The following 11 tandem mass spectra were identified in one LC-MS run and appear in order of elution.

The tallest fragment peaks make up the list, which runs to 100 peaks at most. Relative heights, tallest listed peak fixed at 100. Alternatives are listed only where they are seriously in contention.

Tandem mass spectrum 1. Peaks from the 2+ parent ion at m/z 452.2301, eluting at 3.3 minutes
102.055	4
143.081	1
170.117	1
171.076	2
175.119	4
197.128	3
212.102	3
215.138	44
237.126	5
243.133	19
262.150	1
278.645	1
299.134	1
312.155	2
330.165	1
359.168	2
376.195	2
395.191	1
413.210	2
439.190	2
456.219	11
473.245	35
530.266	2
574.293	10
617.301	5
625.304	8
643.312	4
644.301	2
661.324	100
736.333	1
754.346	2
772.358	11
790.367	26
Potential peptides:
* LESTPNSR | 99%
Modified residues: none
Peak labels: y6 at 661.324, a2 at 215.138, y4 at 473.245, y7 at 790.367, b2 at 243.133, y4-NH3 at 456.219, y7-H2O at 772.358, y5 at 574.293, y4^2 at 237.126, immonium E at 102.055, y6-H2O at 643.312, y1 at 175.119, internal PN at 212.102, b3-H2O at 312.155, y3-NH3 at 359.168, y6-NH3 at 644.301, y3 at 376.195, y2 at 262.150, internal PNS at 299.134, b3 at 330.165, y5-H2O^2 at 278.645

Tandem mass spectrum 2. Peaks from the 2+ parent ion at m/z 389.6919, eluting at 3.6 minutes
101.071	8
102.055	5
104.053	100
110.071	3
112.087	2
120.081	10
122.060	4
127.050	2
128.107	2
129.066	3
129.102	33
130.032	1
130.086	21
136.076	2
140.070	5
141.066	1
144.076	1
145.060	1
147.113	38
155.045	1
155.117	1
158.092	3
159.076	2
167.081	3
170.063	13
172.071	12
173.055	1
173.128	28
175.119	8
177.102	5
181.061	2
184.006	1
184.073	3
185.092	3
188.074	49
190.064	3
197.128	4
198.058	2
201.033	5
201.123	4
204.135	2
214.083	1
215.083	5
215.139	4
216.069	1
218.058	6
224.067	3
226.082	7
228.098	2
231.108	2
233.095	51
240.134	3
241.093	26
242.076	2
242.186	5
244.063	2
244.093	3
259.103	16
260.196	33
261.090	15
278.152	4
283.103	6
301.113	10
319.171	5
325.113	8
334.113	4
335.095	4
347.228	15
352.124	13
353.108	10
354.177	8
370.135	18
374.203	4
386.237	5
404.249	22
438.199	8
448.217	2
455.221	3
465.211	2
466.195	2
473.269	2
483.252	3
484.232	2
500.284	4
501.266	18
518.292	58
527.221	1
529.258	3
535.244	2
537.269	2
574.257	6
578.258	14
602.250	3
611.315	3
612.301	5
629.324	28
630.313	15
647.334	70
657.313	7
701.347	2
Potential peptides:
* MENGSLK | 99%
Modified residues: none
Peak labels: immonium M at 104.053, y6 at 647.334, y5 at 518.292, a2 at 233.095, y1 at 147.113, y1-H2O at 129.102, y2 at 260.196, y6-H2O at 629.324, internal SL-CO at 173.128, internal NGS-H2O at 241.093, y4 at 404.249, y1-NH3 at 130.086, y5-NH3 at 501.266, internal NGS at 259.103, y3 at 347.228, b2 at 261.090, y6-NH3 at 630.313, internal NG at 172.071, internal ENG at 301.113, internal EN-H2O at 226.082, internal ENG-H2O at 283.103, y2-H2O at 242.186, immonium E at 102.055, y4-H2O at 386.237, y5-H2O at 500.284, internal SL at 201.123, internal EN at 244.093, internal GS-H2O at 127.050, internal NG-CO at 144.076, internal GS at 145.060

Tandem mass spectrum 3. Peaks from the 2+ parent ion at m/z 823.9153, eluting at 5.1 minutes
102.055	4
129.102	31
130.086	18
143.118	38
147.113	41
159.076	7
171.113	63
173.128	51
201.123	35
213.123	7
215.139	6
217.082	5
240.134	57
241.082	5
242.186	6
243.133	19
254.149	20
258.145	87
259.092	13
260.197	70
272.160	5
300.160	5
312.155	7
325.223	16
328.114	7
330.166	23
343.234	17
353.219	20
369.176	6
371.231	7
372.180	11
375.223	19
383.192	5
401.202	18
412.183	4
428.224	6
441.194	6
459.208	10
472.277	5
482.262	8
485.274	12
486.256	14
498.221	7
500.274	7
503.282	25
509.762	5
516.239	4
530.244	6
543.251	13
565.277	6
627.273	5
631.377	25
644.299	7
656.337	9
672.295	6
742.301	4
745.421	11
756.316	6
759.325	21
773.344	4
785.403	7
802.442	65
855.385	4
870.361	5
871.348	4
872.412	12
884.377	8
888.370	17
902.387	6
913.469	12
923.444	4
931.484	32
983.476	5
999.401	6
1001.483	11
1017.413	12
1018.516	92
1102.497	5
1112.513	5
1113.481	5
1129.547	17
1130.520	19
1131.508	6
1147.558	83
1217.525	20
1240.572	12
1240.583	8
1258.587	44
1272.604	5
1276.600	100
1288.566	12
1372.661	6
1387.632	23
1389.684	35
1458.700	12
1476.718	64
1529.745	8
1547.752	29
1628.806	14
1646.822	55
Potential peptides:
* VASLEESEGNKQDLK | 99%
Modified residues: none
Peak labels: y11 at 1276.600, y9 at 1018.516, b3 at 258.145, y10 at 1147.558, y2 at 260.197, y7 at 802.442, y13 at 1476.718, b2 at 171.113, b3-H2O at 240.134, precursor at 1646.822, internal SL-CO at 173.128, y11-H2O at 1258.587, y1 at 147.113, a2 at 143.118, internal SL at 201.123, y12 at 1389.684, y8 at 931.484, y1-H2O at 129.102, y14 at 1547.752, y4 at 503.282, y5 at 631.377, b13 at 1387.632, internal SLE at 330.166, internal ASL-H2O at 254.149, b4-H2O at 353.219, y3 at 375.223, internal LE at 243.133, internal ASLE at 401.202, y1-NH3 at 130.086, y10-H2O at 1129.547, a4 at 343.234, y4-NH3 at 486.256, internal EE at 259.092, y13-H2O at 1458.700, y4-H2O at 485.274, y8-H2O at 913.469, y6 at 745.421, y9-NH3 at 1001.483, internal SLEE at 459.208, y14-H2O at 1529.745, b5-H2O at 482.262, b5 at 500.274, b4 at 371.231, internal AS at 159.076, internal SLE-H2O at 312.155, internal LE-CO at 215.139, y2-H2O at 242.186, internal GNKQ at 428.224, y12-NH3 at 1372.661, y10-H2O^2 at 565.277, internal EE-H2O at 241.082, y9^2 at 509.762, a5 at 472.277, b12 at 1272.604, internal ASL at 272.160, internal ES at 217.082, immonium E at 102.055

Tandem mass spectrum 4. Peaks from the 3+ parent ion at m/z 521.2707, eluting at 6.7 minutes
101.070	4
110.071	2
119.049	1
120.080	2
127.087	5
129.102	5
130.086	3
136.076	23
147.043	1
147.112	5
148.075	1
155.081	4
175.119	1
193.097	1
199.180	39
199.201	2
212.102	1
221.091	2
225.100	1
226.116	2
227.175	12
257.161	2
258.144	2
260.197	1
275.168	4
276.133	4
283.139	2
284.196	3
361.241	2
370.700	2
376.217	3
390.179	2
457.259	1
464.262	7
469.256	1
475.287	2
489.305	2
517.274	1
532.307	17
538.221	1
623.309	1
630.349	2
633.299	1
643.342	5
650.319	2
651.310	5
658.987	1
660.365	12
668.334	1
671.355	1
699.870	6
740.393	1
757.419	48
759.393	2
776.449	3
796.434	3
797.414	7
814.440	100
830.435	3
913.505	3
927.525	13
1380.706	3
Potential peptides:
* YGNNSLHSSLLTQK | 99%
Modified residues: none
Peak labels: immonium Y at 136.076, y13^2 at 699.870, y1 at 147.112, y1-H2O at 129.102, y2 at 275.168, immonium Q at 101.070, y13-H2O at 1380.706, y8 at 913.505, y3 at 376.217, y7 at 776.449, y1-NH3 at 130.086, immonium H at 110.071, y2-NH3 at 258.144, y4 at 489.305, y2-H2O at 257.161, b2 at 221.091, a2 at 193.097, y8^2 at 457.259, y12^2 at 671.355

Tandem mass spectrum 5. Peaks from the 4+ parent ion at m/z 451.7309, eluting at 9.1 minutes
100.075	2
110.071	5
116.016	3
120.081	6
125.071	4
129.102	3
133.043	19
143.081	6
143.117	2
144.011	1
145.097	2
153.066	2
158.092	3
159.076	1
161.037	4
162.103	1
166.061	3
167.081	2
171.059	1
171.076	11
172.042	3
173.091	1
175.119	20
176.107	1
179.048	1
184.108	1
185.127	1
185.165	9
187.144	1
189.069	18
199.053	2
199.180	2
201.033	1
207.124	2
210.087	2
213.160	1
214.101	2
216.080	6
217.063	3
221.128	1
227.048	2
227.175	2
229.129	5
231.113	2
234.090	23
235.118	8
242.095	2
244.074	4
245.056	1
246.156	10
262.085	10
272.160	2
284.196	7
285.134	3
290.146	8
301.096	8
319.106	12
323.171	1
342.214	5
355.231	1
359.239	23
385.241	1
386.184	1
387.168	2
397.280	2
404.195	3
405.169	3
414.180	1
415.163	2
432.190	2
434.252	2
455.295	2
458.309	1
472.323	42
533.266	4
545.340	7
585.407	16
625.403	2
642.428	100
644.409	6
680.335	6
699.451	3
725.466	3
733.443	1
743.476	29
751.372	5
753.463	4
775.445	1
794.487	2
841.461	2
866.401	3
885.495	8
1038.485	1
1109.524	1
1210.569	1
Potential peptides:
* VIPHFTATADAFKDDR | 90%
Modified residues: none
Peak labels: y1 at 175.119, a2 at 185.165, y2 at 290.146, immonium F at 120.081, y5 at 680.335, immonium H at 110.071, y6 at 751.372, y4 at 533.266, y7 at 866.401, y11^3 at 404.195, y3 at 405.169, y1-NH3 at 158.092, y9 at 1038.485, y11 at 1210.569, b2 at 213.160, y10 at 1109.524

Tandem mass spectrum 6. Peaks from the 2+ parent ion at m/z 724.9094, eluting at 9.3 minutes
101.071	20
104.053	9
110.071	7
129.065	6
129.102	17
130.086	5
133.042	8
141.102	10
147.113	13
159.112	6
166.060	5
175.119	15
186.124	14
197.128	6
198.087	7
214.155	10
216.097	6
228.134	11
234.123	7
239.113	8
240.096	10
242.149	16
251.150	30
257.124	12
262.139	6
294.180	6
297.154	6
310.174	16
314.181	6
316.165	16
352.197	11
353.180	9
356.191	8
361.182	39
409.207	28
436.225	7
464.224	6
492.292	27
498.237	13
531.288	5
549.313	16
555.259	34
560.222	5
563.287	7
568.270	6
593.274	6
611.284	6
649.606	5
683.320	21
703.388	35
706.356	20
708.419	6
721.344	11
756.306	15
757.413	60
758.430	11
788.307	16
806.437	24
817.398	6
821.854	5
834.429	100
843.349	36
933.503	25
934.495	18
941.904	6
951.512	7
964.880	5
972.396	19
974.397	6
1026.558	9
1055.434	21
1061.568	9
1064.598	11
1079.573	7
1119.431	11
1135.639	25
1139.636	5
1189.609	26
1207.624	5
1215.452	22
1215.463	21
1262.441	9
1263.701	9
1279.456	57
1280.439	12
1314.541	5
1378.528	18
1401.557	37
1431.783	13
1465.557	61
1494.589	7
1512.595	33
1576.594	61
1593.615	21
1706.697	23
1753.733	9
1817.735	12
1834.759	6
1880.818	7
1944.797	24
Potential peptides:
* KLQSLQSELQFK | 90%
Modified residues: none
Peak labels: y10-H2O at 1189.609, immonium Q at 101.071, y1-H2O at 129.102, y1 at 147.113, y9-H2O at 1061.568, y9 at 1079.573, y2 at 294.180, y9-H2O^2 at 531.288, y1-NH3 at 130.086, y10 at 1207.624

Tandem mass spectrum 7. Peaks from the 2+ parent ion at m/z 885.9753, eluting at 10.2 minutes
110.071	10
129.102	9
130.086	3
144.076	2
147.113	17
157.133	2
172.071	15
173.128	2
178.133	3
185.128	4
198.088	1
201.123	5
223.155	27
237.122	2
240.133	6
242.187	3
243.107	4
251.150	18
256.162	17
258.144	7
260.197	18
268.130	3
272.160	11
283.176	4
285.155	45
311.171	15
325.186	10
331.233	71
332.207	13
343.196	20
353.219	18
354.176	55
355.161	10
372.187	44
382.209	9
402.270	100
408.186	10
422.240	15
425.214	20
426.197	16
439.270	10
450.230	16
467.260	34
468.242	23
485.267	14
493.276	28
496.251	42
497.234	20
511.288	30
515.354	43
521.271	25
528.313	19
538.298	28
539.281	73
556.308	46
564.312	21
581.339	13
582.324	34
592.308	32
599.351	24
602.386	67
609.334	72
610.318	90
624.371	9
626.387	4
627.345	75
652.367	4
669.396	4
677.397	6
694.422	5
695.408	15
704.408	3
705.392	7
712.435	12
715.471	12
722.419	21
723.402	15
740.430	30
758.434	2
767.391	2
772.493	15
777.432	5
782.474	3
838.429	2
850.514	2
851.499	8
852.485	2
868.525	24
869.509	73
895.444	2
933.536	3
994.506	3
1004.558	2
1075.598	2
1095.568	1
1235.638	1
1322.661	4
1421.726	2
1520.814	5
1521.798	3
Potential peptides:
* HIVVSC(+57.02)AAGVTISSIEK | 90%
Modified residues: carbamidomethylation on C6
Peak labels: b11-H2O^2 at 539.281, y9^2 at 467.260, y11^2 at 538.298, a2 at 223.155, b2 at 251.150, y1 at 147.113, b3-H2O at 332.207, immonium H at 110.071, y1-H2O at 129.102, y2-H2O at 258.144, y7 at 777.432, y15 at 1520.814, y13 at 1322.661, b10 at 994.506, y1-NH3 at 130.086, y9 at 933.536, y10 at 1004.558, b9 at 895.444, b8 at 838.429, y14 at 1421.726, b7 at 767.391, y11 at 1075.598, b11 at 1095.568, y12 at 1235.638

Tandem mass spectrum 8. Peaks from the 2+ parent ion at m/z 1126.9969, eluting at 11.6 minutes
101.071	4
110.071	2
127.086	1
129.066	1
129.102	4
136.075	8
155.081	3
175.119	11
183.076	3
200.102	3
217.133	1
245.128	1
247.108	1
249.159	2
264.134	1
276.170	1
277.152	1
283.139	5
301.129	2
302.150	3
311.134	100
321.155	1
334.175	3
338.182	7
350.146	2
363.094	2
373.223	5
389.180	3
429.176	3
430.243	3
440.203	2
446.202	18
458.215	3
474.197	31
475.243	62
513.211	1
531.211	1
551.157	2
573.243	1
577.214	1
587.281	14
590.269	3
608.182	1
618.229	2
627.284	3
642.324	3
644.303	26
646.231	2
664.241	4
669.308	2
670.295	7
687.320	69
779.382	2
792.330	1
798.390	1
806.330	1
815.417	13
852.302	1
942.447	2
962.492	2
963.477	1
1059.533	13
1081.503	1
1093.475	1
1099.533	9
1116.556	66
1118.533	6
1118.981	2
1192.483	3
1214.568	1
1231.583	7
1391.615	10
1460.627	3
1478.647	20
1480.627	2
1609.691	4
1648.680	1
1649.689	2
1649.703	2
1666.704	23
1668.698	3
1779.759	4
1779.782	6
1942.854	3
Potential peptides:
* (-17.03)-QAQYLGMSC(+57.02)DGPFKPDHYR | 99%
Modified residues: cyclisation to pyroglutamate on the N-terminus and carbamidomethylation on C9
Peak labels: b3 at 311.134, y5 at 687.320, y9 at 1116.556, y3 at 475.243, b4 at 474.197, b6 at 644.303, y14 at 1666.704, y12 at 1478.647, a4 at 446.202, b5 at 587.281, y6 at 815.417, y8 at 1059.533, y1 at 175.119, y11 at 1391.615, y9-NH3 at 1099.533, immonium Y at 136.075, y2 at 338.182, y10 at 1231.583, y5-NH3 at 670.295, y15 at 1779.782, internal PFK at 373.223, a3 at 283.139, y13 at 1609.691, immonium Q at 101.071, b2 at 183.076, internal GPF at 302.150, y4 at 590.269, y3-NH3 at 458.215, internal GPFK at 430.243, y16 at 1942.854, y12-H2O at 1460.627, a2 at 155.081, internal AQ at 200.102, internal YLG at 334.175, internal SC(+57.02)D at 363.094, y5-H2O at 669.308, internal PDH at 350.146, y7 at 962.492, internal HY at 301.129, immonium H at 110.071, y14-NH3 at 1649.689, internal YL-CO at 249.159, internal PDHY at 513.211, internal PF at 245.128, y2-NH3 at 321.155, internal PF-CO at 217.133, y4-NH3 at 573.243, internal YL at 277.152, y10-NH3 at 1214.568, y6-NH3 at 798.390, internal FK at 276.170

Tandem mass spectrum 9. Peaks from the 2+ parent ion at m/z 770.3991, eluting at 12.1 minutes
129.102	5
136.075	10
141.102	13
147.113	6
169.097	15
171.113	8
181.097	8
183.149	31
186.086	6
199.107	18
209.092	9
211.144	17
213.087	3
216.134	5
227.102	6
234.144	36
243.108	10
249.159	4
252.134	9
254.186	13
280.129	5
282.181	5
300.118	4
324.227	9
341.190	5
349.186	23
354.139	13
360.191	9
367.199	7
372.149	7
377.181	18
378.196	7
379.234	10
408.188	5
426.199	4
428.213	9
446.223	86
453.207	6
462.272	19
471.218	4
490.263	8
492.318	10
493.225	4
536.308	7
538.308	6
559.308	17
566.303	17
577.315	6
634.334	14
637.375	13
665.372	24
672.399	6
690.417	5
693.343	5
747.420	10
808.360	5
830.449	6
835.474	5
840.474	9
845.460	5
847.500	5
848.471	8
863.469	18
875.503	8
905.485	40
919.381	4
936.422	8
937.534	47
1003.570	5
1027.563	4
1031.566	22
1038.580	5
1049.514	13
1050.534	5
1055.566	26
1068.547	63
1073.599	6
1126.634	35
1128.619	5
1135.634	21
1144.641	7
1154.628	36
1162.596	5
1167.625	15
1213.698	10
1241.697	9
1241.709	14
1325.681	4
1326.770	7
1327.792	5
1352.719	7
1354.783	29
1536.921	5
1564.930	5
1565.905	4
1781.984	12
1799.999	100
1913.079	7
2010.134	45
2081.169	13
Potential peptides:
* LTYLLQDSLSGDSK | 90%
Modified residues: none
Peak labels: y2 at 234.144, y10 at 1049.514, immonium Y at 136.075, b3-H2O at 360.191, y9 at 936.422, b3 at 378.196, y1 at 147.113, y11 at 1162.596, y1-H2O at 129.102, y8 at 808.360, y2-H2O at 216.134, y7 at 693.343, y5 at 493.225
Looks chimeric with: EGGQVYGTLGGMLTR [z=2] - b4 at 372.149, b5 at 471.218, y5 at 577.315, y6 at 634.334, y7 at 747.420, y8 at 848.471, y9 at 905.485, y10 at 1068.547, y11 at 1167.625

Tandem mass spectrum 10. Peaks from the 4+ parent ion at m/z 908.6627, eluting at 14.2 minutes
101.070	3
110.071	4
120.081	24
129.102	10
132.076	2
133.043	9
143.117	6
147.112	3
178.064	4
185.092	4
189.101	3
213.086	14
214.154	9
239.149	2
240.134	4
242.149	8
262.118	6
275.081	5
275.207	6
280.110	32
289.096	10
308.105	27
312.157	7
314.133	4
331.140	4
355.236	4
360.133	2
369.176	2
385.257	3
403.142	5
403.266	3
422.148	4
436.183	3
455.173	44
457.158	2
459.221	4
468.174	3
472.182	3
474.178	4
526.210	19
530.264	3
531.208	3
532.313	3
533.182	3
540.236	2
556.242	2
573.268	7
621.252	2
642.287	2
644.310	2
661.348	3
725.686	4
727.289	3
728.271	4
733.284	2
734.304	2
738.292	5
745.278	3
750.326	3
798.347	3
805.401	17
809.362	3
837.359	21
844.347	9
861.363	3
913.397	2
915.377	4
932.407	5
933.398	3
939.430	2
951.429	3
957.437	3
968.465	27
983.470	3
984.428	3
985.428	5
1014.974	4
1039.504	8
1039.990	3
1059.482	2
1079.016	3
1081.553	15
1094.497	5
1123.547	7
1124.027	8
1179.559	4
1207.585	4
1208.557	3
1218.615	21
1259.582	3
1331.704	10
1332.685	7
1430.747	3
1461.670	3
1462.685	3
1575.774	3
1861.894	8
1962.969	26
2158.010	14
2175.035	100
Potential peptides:
* C(+57.02)FFAPDVFNC(+57.02)QAPDTGNMEVLHLYGSEEQKK | 99%
Modified residues: carbamidomethylation on C1 and carbamidomethylation on C10
Peak labels: y19 at 2175.035, b3 at 455.173, a2 at 280.110, b2 at 308.105, y8 at 968.465, y17 at 1962.969, immonium F at 120.081, y10 at 1218.615, b7 at 837.359, b4 at 526.210, y7 at 805.401, y9 at 1081.553, internal PD at 213.086, y19-NH3 at 2158.010, internal C(+57.02)Q at 289.096, y11 at 1331.704, y1-H2O at 129.102, a1 at 133.043, y18^2 at 1039.504, y16 at 1861.894, internal PDV at 312.157, internal PDVFN at 573.268, y20^2 at 1123.547, internal FN at 262.118, y2 at 275.207, internal NC(+57.02)Q at 403.142, b6 at 738.292, internal NC(+57.02) at 275.081, immonium H at 110.071, internal PDT at 314.133, internal PD-CO at 185.092, internal NC(+57.02)QA at 474.178, internal PDVF at 459.221, internal FNC(+57.02) at 422.148, y19^3 at 725.686, y3 at 403.266, b8 at 984.428, immonium Q at 101.070, y8-NH3 at 951.429, y1 at 147.112, y19-H2O^2 at 1079.016, y12 at 1430.747, a7 at 809.362, y5 at 661.348, y3-H2O at 385.257, y4 at 532.313, internal C(+57.02)QA at 360.133

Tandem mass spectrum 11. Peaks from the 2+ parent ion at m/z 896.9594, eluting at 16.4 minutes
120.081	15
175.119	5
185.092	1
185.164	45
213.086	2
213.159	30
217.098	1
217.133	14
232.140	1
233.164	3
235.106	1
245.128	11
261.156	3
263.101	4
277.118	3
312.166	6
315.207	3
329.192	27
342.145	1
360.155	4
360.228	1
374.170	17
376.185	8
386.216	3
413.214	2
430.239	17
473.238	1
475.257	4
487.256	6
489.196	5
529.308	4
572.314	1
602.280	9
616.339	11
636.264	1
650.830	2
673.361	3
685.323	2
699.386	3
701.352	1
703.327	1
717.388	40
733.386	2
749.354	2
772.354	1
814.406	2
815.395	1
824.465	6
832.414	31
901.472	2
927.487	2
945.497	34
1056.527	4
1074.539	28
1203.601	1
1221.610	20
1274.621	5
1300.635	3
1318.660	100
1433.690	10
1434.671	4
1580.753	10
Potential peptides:
* VLFDPFELDTSVTPGR | 99%
Modified residues: none
Peak labels: y12 at 1318.660, a2 at 185.164, y7 at 717.388, y9 at 945.497, y8 at 832.414, b2 at 213.159, y10 at 1074.539, y3 at 329.192, y11 at 1221.610, y4 at 430.239, internal PFE at 374.170, immonium F at 120.081, internal PF-CO at 217.133, internal PF at 245.128, y6 at 616.339, y13 at 1433.690, y14 at 1580.753, internal PFELD at 602.280, internal LFD at 376.185, internal PFEL at 487.256, y3-NH3 at 312.166, internal DPFE at 489.196, y1 at 175.119, internal FDP at 360.155, y5 at 529.308, y10-H2O at 1056.527, b4 at 475.257, internal FD at 263.101, internal FE at 277.118, internal DP at 213.086, y12-H2O^2 at 650.830, y9-H2O at 927.487, y4-NH3 at 413.214, y8-H2O at 814.406, b3 at 360.228, internal DP-CO at 185.092, internal FD-CO at 235.106, y8-NH3 at 815.395, internal LFDP at 473.238, y2 at 232.140, y11-H2O at 1203.601, internal PFELDT at 703.327

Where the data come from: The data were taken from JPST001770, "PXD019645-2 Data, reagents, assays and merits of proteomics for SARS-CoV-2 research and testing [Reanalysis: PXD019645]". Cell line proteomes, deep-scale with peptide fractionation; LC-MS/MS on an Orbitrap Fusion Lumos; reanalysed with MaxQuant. The digest was prepared with trypsin. Run on Orbitrap Fusion Lumos.